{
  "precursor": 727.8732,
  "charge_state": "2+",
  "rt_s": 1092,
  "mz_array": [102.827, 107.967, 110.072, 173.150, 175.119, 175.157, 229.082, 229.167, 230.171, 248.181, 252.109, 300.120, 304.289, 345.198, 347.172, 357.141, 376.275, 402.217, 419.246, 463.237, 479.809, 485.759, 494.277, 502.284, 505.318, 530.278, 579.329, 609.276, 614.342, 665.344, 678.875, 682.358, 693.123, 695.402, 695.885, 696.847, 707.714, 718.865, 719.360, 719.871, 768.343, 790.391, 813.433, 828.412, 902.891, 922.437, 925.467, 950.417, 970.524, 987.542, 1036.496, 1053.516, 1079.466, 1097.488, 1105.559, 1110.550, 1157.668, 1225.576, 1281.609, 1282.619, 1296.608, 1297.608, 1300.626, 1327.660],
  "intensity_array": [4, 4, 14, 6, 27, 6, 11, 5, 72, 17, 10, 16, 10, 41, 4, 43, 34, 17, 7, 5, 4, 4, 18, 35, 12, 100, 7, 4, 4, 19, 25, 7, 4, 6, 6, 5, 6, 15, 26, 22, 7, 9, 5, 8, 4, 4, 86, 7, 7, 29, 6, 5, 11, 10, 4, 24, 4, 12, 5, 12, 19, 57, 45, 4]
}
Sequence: [TMT6plex]-DGQPYC[Carbamidomethyl]EK[TMT6plex]
P(correct): 99%
Mods: a TMT 6/10/11-plex tag on the N-terminus, carbamidomethylation on C6 and a TMT 6/10/11-plex tag on K8
Formula: C57[13C]8H101N13[15N]2O20S
Theoretical neutral mass: 1453.7277 Da
Explained intensity: 50%
Backbone bonds with an ion: 7 of 7
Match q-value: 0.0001
Source protein: Paxillin (Pxn, Q66H76)
Position in protein: 395-402
Neutral mass: 1453.732 Da
Labelled peaks: 530.278 -> b3; 925.467 -> y5; 230.171 -> tag ion; 345.198 -> b1; 502.284 -> a3; 376.275 -> y1; 719.360 -> precursor-NH3²⁺; 1110.550 -> y7; 665.344 -> y3; 402.217 -> b2; 718.865 -> precursor-H2O²⁺; 505.318 -> y2; 1079.466 -> b7; 790.391 -> b5; 828.412 -> y4; 950.417 -> b6; 1036.496 -> y6-NH3; 1053.516 -> y6; 463.237 -> y5²⁺

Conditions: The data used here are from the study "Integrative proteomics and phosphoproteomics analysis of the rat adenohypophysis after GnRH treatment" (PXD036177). Source organism: Rattus norvegicus. Experimental condition: material: adenohypophysis; multiplexed conditions: negative control and GnRH (gonadorelin) treated. Digestion: trypsin. Instrument: Q Exactive HF; fragmentation: HCD.